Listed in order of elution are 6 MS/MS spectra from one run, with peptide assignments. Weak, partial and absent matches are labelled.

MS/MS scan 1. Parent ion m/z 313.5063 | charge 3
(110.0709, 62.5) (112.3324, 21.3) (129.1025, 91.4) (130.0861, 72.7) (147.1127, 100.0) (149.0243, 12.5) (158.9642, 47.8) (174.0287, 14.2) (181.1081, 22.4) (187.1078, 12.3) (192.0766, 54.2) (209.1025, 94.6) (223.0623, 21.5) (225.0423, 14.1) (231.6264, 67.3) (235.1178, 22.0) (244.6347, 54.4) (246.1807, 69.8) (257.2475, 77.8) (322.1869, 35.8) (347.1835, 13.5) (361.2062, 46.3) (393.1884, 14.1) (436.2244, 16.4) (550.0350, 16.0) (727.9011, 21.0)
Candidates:
1) AHLNAADVK	very likely, 90%
PTMs: none | Calculated monoisotopic mass: 937.4981 Da
Fragment matches:
(110.0709, 62.5) [imm(H)] (112.3324, 21.3) [?] (129.1025, 91.4) [y(1)-H2O] (130.0861, 72.7) [y(1)-NH3] (147.1127, 100.0) [y(1)] (149.0243, 12.5) [?] (158.9642, 47.8) [?] (174.0287, 14.2) [?] (181.1081, 22.4) [y(3)²⁺] (187.1078, 12.3) [?] (192.0766, 54.2) [?] (209.1025, 94.6) [b(2)] (223.0623, 21.5) [?] (225.0423, 14.1) [?] (231.6264, 67.3) [?] (235.1178, 22.0) [?] (244.6347, 54.4) [?] (246.1807, 69.8) [y(2)] (257.2475, 77.8) [?] (322.1869, 35.8) [b(3)] (347.1835, 13.5) [?] (361.2062, 46.3) [y(3)] (393.1884, 14.1) [?] (436.2244, 16.4) [b(4)] (550.0350, 16.0) [?] (727.9011, 21.0) [?]

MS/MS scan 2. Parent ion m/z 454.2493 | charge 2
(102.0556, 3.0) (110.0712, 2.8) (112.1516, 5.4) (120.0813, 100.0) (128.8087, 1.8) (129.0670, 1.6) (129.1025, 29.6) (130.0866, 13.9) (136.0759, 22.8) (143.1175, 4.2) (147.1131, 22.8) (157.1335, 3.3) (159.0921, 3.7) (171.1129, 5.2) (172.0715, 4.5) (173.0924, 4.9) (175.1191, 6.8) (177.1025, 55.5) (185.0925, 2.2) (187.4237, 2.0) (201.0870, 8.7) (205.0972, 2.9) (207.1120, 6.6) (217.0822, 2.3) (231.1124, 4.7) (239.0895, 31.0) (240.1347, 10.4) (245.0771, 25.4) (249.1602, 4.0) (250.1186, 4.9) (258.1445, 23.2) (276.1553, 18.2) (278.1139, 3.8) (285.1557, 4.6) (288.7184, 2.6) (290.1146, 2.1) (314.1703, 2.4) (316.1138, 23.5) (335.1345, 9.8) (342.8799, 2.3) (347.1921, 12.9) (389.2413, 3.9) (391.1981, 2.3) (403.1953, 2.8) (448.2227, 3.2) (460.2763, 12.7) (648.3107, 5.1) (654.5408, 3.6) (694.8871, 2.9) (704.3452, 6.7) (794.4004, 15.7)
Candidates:
1) LGNYLAEK	near certain, 98%
PTMs: none | Calculated monoisotopic mass: 906.4811 Da
Fragment matches:
(102.0556, 3.0) [imm(E)] (110.0712, 2.8) [?] (112.1516, 5.4) [?] (120.0813, 100.0) [?] (128.8087, 1.8) [?] (129.0670, 1.6) [?] (129.1025, 29.6) [y(1)-H2O] (130.0866, 13.9) [y(1)-NH3] (136.0759, 22.8) [imm(Y)] (143.1175, 4.2) [a(2)] (147.1131, 22.8) [y(1)] (157.1335, 3.3) [?] (159.0921, 3.7) [?] (171.1129, 5.2) [b(2)] (172.0715, 4.5) [?] (173.0924, 4.9) [?] (175.1191, 6.8) [?] (177.1025, 55.5) [?] (185.0925, 2.2) [?] (187.4237, 2.0) [?] (201.0870, 8.7) [?] (205.0972, 2.9) [?] (207.1120, 6.6) [?] (217.0822, 2.3) [?] (231.1124, 4.7) [?] (239.0895, 31.0) [?] (240.1347, 10.4) [?] (245.0771, 25.4) [?] (249.1602, 4.0) [?] (250.1186, 4.9) [?] (258.1445, 23.2) [y(2)-H2O] (276.1553, 18.2) [y(2)] (278.1139, 3.8) [?] (285.1557, 4.6) [b(3)] (288.7184, 2.6) [?] (290.1146, 2.1) [?] (314.1703, 2.4) [int(LAE)] (316.1138, 23.5) [?] (335.1345, 9.8) [int(GNY)] (342.8799, 2.3) [?] (347.1921, 12.9) [y(3)] (389.2413, 3.9) [?] (391.1981, 2.3) [int(NYL)] (403.1953, 2.8) [?] (448.2227, 3.2) [b(4)] (460.2763, 12.7) [y(4)] (648.3107, 5.1) [?] (654.5408, 3.6) [?] (694.8871, 2.9) [?] (704.3452, 6.7) [?] (794.4004, 15.7) [y(7)]

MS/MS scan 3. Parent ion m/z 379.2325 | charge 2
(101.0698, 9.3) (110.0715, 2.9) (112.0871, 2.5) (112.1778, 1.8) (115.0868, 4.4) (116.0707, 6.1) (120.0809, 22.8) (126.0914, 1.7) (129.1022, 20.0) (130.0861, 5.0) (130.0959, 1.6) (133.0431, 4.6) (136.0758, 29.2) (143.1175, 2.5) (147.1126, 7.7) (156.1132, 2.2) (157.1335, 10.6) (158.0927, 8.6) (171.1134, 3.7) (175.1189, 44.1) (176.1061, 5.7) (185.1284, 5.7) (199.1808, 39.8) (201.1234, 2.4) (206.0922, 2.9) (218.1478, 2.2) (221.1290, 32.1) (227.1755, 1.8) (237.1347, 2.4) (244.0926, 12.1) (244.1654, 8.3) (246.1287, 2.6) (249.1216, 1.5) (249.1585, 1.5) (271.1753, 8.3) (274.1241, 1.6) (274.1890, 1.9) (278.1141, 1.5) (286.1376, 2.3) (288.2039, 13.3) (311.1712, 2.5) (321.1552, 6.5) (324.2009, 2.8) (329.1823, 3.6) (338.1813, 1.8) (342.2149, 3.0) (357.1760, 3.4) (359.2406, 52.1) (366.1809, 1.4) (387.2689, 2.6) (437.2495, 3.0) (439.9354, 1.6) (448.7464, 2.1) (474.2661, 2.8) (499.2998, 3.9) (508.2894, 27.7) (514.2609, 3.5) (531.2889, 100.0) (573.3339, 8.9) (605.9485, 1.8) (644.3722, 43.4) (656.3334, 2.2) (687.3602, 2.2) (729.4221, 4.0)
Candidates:
1) IIGDAIR	very likely, 95%
PTMs: none | Calculated monoisotopic mass: 756.4494 Da
Fragment matches:
(101.0698, 9.3) [?] (110.0715, 2.9) [?] (112.0871, 2.5) [imm(R-NH3)] (112.1778, 1.8) [?] (115.0868, 4.4) [?] (116.0707, 6.1) [?] (120.0809, 22.8) [?] (126.0914, 1.7) [?] (129.1022, 20.0) [?] (130.0861, 5.0) [?] (130.0959, 1.6) [?] (133.0431, 4.6) [?] (136.0758, 29.2) [?] (143.1175, 2.5) [int(IG-CO)] (147.1126, 7.7) [?] (156.1132, 2.2) [?] (157.1335, 10.6) [int(AI-CO)] (158.0927, 8.6) [y(1)-NH3] (171.1134, 3.7) [int(IG)] (175.1189, 44.1) [y(1)] (176.1061, 5.7) [?] (185.1284, 5.7) [int(AI)] (199.1808, 39.8) [a(2)] (201.1234, 2.4) [?] (206.0922, 2.9) [?] (218.1478, 2.2) [?] (221.1290, 32.1) [?] (227.1755, 1.8) [b(2)] (237.1347, 2.4) [?] (244.0926, 12.1) [int(GDA)] (244.1654, 8.3) [?] (246.1287, 2.6) [?] (249.1216, 1.5) [?] (249.1585, 1.5) [?] (271.1753, 8.3) [y(2)-NH3] (274.1241, 1.6) [?] (274.1890, 1.9) [?] (278.1141, 1.5) [?] (286.1376, 2.3) [int(IGD)] (288.2039, 13.3) [y(2)] (311.1712, 2.5) [?] (321.1552, 6.5) [?] (324.2009, 2.8) [?] (329.1823, 3.6) [?] (338.1813, 1.8) [?] (342.2149, 3.0) [y(3)-NH3] (357.1760, 3.4) [int(IGDA)] (359.2406, 52.1) [y(3)] (366.1809, 1.4) [?] (387.2689, 2.6) [?] (437.2495, 3.0) [?] (439.9354, 1.6) [?] (448.7464, 2.1) [?] (474.2661, 2.8) [y(4)] (499.2998, 3.9) [?] (508.2894, 27.7) [?] (514.2609, 3.5) [y(5)-NH3] (531.2889, 100.0) [y(5)] (573.3339, 8.9) [?] (605.9485, 1.8) [?] (644.3722, 43.4) [y(6)] (656.3334, 2.2) [?] (687.3602, 2.2) [?] (729.4221, 4.0) [?]

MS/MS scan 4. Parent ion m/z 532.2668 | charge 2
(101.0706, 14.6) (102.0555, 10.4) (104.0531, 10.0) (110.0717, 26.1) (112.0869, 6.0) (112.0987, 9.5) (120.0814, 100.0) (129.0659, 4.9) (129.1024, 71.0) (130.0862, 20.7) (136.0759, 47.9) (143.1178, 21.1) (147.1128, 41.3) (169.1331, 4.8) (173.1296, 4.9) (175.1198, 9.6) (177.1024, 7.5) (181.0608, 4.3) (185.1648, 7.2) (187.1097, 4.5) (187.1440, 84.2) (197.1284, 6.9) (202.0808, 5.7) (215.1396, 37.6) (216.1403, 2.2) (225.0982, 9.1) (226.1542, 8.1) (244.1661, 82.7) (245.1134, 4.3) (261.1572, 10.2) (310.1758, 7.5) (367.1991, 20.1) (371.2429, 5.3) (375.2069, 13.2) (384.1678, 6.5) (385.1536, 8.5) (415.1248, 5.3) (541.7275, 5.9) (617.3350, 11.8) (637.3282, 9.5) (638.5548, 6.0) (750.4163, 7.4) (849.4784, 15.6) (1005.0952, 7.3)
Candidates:
1) QNGFIEMPK	likely, 80%
2) something unlisted	long shot, 20%
Fragment matches:
(101.0706, 14.6) [a(1)] (102.0555, 10.4) [imm(E)] (104.0531, 10.0) [imm(M)] (110.0717, 26.1) [?] (112.0869, 6.0) [?] (112.0987, 9.5) [?] (120.0814, 100.0) [imm(F)] (129.0659, 4.9) [?] (129.1024, 71.0) [y(1)-H2O] (130.0862, 20.7) [y(1)-NH3] (136.0759, 47.9) [?] (143.1178, 21.1) [?] (147.1128, 41.3) [y(1)] (169.1331, 4.8) [?] (173.1296, 4.9) [?] (175.1198, 9.6) [?] (177.1024, 7.5) [?] (181.0608, 4.3) [?] (185.1648, 7.2) [?] (187.1097, 4.5) [?] (187.1440, 84.2) [?] (197.1284, 6.9) [?] (202.0808, 5.7) [?] (215.1396, 37.6) [?] (216.1403, 2.2) [?] (225.0982, 9.1) [b(2)-H2O] (226.1542, 8.1) [y(2)-H2O] (244.1661, 82.7) [y(2)] (245.1134, 4.3) [?] (261.1572, 10.2) [?] (310.1758, 7.5) [?] (367.1991, 20.1) [?] (371.2429, 5.3) [?] (375.2069, 13.2) [y(3)] (384.1678, 6.5) [?] (385.1536, 8.5) [?] (415.1248, 5.3) [?] (541.7275, 5.9) [?] (617.3350, 11.8) [y(5)] (637.3282, 9.5) [?] (638.5548, 6.0) [?] (750.4163, 7.4) [?] (849.4784, 15.6) [?] (1005.0952, 7.3) [?]
Likely interfering peptide: TLVINGVGYK (2+), giving b(2) 215.1396, y(2) 310.1758, y(3) 367.1991, y(6) 637.3282, y(7) 750.4163, y(8) 849.4784

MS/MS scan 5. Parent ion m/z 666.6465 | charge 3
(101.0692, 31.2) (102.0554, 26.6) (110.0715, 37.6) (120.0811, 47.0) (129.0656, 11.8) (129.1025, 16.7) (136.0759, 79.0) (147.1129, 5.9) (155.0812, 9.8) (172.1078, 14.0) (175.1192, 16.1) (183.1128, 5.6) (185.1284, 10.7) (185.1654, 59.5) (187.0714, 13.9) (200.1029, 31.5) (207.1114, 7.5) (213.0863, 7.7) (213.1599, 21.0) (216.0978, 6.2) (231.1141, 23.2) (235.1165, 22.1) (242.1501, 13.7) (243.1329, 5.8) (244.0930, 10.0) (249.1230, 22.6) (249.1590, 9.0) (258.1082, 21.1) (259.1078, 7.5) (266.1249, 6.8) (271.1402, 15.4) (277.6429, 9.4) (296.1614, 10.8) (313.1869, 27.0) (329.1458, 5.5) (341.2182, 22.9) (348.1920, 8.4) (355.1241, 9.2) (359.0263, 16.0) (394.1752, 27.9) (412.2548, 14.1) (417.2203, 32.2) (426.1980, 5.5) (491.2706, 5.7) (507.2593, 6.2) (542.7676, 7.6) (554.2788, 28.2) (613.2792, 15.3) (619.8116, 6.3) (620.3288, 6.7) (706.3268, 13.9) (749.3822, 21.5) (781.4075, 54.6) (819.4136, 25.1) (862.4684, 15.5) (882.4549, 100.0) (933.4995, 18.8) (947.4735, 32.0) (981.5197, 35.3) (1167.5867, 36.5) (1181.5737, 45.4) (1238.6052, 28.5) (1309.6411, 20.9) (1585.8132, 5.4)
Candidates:
1) EFETFYPHQLSGGMAQR	very likely, 90%
PTMs: none | Calculated monoisotopic mass: 1996.9101 Da
Fragment matches:
(101.0692, 31.2) [imm(Q)] (102.0554, 26.6) [a(1)] (110.0715, 37.6) [imm(H)] (120.0811, 47.0) [imm(F)] (129.0656, 11.8) [?] (129.1025, 16.7) [?] (136.0759, 79.0) [imm(Y)] (147.1129, 5.9) [?] (155.0812, 9.8) [?] (172.1078, 14.0) [?] (175.1192, 16.1) [y(1)] (183.1128, 5.6) [?] (185.1284, 10.7) [?] (185.1654, 59.5) [?] (187.0714, 13.9) [?] (200.1029, 31.5) [?] (207.1114, 7.5) [?] (213.0863, 7.7) [?] (213.1599, 21.0) [?] (216.0978, 6.2) [?] (231.1141, 23.2) [?] (235.1165, 22.1) [?] (242.1501, 13.7) [?] (243.1329, 5.8) [?] (244.0930, 10.0) [?] (249.1230, 22.6) [a(2)] (249.1590, 9.0) [?] (258.1082, 21.1) [?] (259.1078, 7.5) [b(2)-H2O] (266.1249, 6.8) [?] (271.1402, 15.4) [?] (277.6429, 9.4) [?] (296.1614, 10.8) [?] (313.1869, 27.0) [?] (329.1458, 5.5) [?] (341.2182, 22.9) [?] (348.1920, 8.4) [?] (355.1241, 9.2) [?] (359.0263, 16.0) [?] (394.1752, 27.9) [?] (412.2548, 14.1) [?] (417.2203, 32.2) [?] (426.1980, 5.5) [?] (491.2706, 5.7) [?] (507.2593, 6.2) [?] (542.7676, 7.6) [y(10)²⁺] (554.2788, 28.2) [?] (613.2792, 15.3) [?] (619.8116, 6.3) [?] (620.3288, 6.7) [?] (706.3268, 13.9) [y(7)] (749.3822, 21.5) [?] (781.4075, 54.6) [?] (819.4136, 25.1) [y(8)] (862.4684, 15.5) [?] (882.4549, 100.0) [?] (933.4995, 18.8) [?] (947.4735, 32.0) [y(9)] (981.5197, 35.3) [?] (1167.5867, 36.5) [?] (1181.5737, 45.4) [y(11)] (1238.6052, 28.5) [?] (1309.6411, 20.9) [?] (1585.8132, 5.4) [?]
Likely interfering peptide: VGNEAIELLSC(cam)K (2+), giving y(1) 147.1129, b(3) 271.1402, y(3) 394.1752, y(4) 507.2593, y(6) 749.3822, y(7) 862.4684, y(8) 933.4995

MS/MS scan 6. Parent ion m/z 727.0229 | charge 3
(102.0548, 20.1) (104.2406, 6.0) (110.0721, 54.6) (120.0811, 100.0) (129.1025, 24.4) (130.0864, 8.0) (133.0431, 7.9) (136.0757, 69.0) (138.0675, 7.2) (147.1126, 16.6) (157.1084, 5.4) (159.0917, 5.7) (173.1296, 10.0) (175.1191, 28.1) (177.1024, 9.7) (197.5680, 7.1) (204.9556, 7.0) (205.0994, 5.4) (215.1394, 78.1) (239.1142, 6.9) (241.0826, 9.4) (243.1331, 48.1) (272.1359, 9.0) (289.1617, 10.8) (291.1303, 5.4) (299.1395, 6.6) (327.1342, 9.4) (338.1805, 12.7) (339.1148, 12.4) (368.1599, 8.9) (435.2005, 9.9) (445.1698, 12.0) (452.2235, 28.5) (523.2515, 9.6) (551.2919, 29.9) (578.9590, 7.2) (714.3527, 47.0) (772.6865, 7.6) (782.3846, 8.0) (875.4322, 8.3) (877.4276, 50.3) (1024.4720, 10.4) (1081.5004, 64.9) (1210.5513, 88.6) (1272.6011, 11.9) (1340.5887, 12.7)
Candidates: unidentified

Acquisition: Sample conditions: organism: Treponema pedis; material: cell pellet. The proteins had been digested by trypsin. Mass spectrometer used: Q Exactive.